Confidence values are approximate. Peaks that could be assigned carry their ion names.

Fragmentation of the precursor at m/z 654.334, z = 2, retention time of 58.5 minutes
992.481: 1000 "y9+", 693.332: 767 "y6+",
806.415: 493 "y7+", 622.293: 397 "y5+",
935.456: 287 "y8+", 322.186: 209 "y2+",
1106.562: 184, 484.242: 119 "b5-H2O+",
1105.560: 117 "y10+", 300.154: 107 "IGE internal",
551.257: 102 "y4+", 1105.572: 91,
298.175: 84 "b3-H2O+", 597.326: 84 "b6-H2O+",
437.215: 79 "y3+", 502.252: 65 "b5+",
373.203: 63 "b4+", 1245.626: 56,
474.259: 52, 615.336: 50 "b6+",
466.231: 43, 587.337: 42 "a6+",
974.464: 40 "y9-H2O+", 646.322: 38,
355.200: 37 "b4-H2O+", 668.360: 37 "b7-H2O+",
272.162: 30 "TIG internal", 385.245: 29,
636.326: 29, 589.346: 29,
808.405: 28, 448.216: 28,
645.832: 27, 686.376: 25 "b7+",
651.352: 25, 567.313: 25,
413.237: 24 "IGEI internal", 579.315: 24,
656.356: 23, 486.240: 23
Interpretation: TTIGEIAANDFR
Estimated probability: 0.99
Other candidates: none in contention
Mods: none
Elemental formula: C56H90N16O20
Monoisotopic mass: 1306.6517 Da
Bond coverage: 9 of 11
Protein match: Regulator of cell morphogenesis and NO signaling (SAMN05444388_11232, A0A1M6ZMF3)
Location: 7-18
Order not shown by the fragments: F11-R12

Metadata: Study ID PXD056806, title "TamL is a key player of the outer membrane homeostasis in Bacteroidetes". Material from Flavobacterium johnsoniae was analysed. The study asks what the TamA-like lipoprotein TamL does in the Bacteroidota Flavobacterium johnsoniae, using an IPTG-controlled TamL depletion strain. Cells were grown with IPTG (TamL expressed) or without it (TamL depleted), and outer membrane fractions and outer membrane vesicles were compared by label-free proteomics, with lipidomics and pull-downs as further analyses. The sample: medium: CYE medium. Protease used: trypsin. What were the spectra measured on? timsTOF Pro.